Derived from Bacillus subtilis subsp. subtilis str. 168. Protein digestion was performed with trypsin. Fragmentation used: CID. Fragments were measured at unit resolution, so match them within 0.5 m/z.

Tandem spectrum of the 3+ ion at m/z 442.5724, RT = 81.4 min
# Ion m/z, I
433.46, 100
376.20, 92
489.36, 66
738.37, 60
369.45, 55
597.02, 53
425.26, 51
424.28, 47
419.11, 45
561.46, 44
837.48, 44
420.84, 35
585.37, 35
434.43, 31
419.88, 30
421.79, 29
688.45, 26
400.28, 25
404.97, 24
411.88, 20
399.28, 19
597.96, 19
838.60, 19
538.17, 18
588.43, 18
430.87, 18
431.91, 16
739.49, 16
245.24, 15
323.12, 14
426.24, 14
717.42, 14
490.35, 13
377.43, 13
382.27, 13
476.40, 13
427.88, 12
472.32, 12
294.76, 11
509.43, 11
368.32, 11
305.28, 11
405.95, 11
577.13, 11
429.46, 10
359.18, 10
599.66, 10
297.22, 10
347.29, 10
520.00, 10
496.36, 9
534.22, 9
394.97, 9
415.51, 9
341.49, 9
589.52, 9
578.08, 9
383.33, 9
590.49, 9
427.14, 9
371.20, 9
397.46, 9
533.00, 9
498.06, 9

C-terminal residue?
Arginine (R).

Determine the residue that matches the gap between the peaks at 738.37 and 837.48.
The match is valine (V): gap 99.11, residue mass 99.07.

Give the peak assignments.
294.76 = y5++ | 305.28 = b5++ | 359.18 = y3-NH3 or y6++ | 376.20 = y3 | 394.97 = y7++ | 419.11 = b7++ | 425.26 = b3 | 426.24 = b3 M+1 | 472.32 = y4-NH3 | 489.36 = y4 | 490.35 = y4 M+1 | 520.00 = y9++ | 533.00 = b9++ | 585.37 = y10++ | 588.43 = y5 | 589.52 = y5 M+1 | 717.42 = y6 | 738.37 = b6 | 739.49 = b6 M+1 | 837.48 = b7 | 838.60 = b7 M+1

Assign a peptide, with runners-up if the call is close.
(+57.02)-VMHIAEVLNSR [very likely, 85%]

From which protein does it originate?
Lactate utilization protein A (lutA, O07020), residues 228 to 238.